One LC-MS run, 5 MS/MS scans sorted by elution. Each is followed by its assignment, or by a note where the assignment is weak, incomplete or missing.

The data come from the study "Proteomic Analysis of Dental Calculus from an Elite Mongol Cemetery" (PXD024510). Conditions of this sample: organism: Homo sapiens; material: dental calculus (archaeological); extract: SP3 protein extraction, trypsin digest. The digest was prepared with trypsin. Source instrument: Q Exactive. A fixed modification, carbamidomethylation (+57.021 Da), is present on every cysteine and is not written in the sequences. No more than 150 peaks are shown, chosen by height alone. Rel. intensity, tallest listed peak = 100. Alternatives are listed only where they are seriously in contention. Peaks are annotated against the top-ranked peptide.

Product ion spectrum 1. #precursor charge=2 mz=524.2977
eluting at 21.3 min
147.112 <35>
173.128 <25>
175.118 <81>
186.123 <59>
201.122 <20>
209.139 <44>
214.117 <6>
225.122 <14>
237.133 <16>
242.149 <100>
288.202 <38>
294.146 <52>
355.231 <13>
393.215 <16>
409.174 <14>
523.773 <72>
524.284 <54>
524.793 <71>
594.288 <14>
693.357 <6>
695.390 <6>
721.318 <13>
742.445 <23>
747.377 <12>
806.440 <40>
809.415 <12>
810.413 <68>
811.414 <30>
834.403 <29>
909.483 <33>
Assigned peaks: y1 +K 147.11, y2 +M[Oxidation] 294.15, y3 +N[Deamidated] 409.17, y5 +GK 594.29, y6 +V 693.36, y7 +L 806.44, b2 +LQ 242.15, b3 +L 355.23, y7-CH4SO 742.45, b2-NH3 225.12
Candidate: LQLVGKN[Deamidated]M[Oxidation]K
Estimated probability: 0.99

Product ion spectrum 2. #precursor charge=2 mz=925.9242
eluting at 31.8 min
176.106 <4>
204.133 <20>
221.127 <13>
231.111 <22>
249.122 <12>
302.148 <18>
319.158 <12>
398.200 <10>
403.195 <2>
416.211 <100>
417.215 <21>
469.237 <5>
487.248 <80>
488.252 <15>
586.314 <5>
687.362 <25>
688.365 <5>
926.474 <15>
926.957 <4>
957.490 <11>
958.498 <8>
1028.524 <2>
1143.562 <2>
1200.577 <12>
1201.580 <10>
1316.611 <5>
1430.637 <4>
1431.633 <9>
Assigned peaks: y2 +GK 204.13, y3 +D 319.16, y4 +P 416.21, y5 +A 487.25, y6 +V 586.31, y7 +T 687.36, y10 +GNV 957.49, y11 +A 1028.52, y12 +D 1143.56, y13 +G 1200.58, y15 +DN[Deamidated] 1430.64, b2 +FT 249.12, y4-H2O 398.20, y5-H2O 469.24, b2-H2O 231.11, b3-H2O 302.15, b4-H2O 403.20, a2 221.13, y4 M+1 417.22, y5 M+1 488.25, y7 M+1 688.37, y10 M+1 958.50, y13 M+1 1201.58
Candidate: FTATDN[Deamidated]GDAGNVTVAPDGK
Estimated probability: 0.90

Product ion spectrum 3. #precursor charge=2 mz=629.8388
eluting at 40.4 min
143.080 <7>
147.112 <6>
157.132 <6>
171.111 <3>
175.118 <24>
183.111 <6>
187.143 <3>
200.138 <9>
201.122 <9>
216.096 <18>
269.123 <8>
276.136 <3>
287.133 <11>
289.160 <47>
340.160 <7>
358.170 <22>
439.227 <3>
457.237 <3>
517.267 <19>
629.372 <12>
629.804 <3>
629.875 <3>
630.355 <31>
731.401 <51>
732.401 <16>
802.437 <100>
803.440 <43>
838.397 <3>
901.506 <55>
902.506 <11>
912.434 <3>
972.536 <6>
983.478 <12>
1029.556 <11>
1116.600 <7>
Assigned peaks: y1 +R 175.12, y2 +N 289.16, y4 +IN[Deamidated] 517.27, y6 +TI 731.40, y7 +A 802.44, y8 +V 901.51, y9 +A 972.54, y10 +G 1029.56, y11 +S 1116.60, b2 +AA 143.08, b4 +SG 287.13, b5 +A 358.17, b6 +V 457.24, b4-H2O 269.12, b5-H2O 340.16, b6-H2O 439.23, int. AV 171.11, int. ASG 216.10, y6 M+1 732.40, y7 M+1 803.44, y8 M+1 902.51
Candidate: AASGAVATIIN[Deamidated]NR
Estimated probability: 0.90
Also possible: AASGAVATIINN[Deamidated]R, 0.05
Positional isomers that this scan does not fully resolve.

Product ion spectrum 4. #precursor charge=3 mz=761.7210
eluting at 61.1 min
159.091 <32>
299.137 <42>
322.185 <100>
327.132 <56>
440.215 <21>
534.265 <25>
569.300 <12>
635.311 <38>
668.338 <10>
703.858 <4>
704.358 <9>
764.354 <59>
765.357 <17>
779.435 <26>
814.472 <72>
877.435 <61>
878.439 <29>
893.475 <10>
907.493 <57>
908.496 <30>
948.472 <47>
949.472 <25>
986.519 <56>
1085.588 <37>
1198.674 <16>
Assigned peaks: y2 +FR 322.19, y4 +PD 534.27, y5 +T 635.31, y6 +Q[Deamidated] 764.35, y7 +I 877.44, y8 +A 948.47, b5 569.30, b7 +PL 779.44, b8 +Q 907.49, b11^2 +WNQ 668.34, b12^2 +A 703.86, W immonium 159.09, y6 M+1 765.36, y7 M+1 878.44, b8 M+1 908.50, y8 M+1 949.47
Candidate: VDRPTPLQWNQAIQ[Deamidated]TPDFR
Estimated probability: 0.99

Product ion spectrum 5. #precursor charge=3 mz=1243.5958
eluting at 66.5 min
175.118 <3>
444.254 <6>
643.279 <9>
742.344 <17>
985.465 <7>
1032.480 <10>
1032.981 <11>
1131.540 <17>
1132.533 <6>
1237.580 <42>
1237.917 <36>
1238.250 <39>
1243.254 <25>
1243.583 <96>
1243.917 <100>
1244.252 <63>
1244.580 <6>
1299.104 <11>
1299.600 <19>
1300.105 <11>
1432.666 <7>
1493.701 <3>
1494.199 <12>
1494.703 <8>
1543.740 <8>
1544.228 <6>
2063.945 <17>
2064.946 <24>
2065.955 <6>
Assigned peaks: y1 +R 175.12, y4 +PTA 444.25, y9 985.47, y13 1432.67, y19 2063.95, y19^2 1032.48, y24^2 1299.10, b6 643.28, b7 +V 742.34, y19^2 M+1 1032.98, y24^2 M+1 1299.60, y24^2 M+2 1300.11, y19 M+1 2064.95, y19 M+2 2065.96
Candidate: EAGFTHVELM[Oxidation]PVAEHPFGGSWGYQVSGYYAPTAR picked at isotope +1
Estimated probability: 0.60
Also possible: something else, 0.40